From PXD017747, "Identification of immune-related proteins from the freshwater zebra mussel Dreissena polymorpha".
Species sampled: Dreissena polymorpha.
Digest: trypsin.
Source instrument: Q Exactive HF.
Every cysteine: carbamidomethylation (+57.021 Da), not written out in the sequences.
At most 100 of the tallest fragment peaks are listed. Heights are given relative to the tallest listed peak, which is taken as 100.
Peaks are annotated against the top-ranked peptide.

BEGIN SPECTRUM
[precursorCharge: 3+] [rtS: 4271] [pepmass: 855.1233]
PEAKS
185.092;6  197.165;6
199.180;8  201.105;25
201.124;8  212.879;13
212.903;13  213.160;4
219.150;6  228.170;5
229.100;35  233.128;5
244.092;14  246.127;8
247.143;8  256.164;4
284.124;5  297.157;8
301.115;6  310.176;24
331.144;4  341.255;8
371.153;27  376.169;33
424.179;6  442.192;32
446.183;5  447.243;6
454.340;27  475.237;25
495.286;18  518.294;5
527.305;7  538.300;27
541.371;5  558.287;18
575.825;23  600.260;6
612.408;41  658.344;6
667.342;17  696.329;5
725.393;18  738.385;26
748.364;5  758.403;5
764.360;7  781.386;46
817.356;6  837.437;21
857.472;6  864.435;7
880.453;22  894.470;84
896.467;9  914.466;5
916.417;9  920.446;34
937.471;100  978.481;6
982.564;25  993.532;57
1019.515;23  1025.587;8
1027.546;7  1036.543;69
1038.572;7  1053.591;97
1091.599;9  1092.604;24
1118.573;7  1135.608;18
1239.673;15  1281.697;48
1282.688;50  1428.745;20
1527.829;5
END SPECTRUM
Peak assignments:
y2 +YK 310.176
y4 +GK(+43.01) 538.300
y5 +E 667.342
y6 +N 781.386
y7 +V 880.453
y8 +G 937.471
y9 +V 1036.543
y10 +V 1135.608
y11 +F 1282.688
b2 +KV 228.170
b3 +I 341.255
b4 +I 454.340
b5 +S 541.371
b6 +A 612.408
b10 982.564
b11 +A 1053.591
b11++ 527.305
b12++ +P 575.825
b13 +M 1281.697
b14 +F 1428.745
b15 +V 1527.829
y6-NH3 764.360
y8-NH3 920.446
y9-NH3 1019.515
y10-NH3 1118.573
b11-H2O++ 518.294
int(PS) 185.092
int(PM-CO) 201.105
int(IS) 201.124
int(VI) 213.160
int(FV-CO) 219.150
int(PM) 229.100
int(NE) 244.092
int(FV) 247.143
int(VVG) 256.164
int(DAP) 284.124
int(NEG) 301.115
int(PMF) 376.169
int(PSADA) 442.192
int(PMFV) 475.237
ID: KVIISAPSADAPMFVVGVNEGK(+43.01)YK
Conf.: 90%
Modified residues: carbamylation on K22 | Formula: C116H187N29O34S | Monoisotopic mass: 2562.3516 Da | Intensity explained: 66% | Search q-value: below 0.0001 | Source protein: Glyceraldehyde-3-phosphate dehydrogenase (DPMN_123012, A0A9D4GTI0) | Observed mass: 2562.348 Da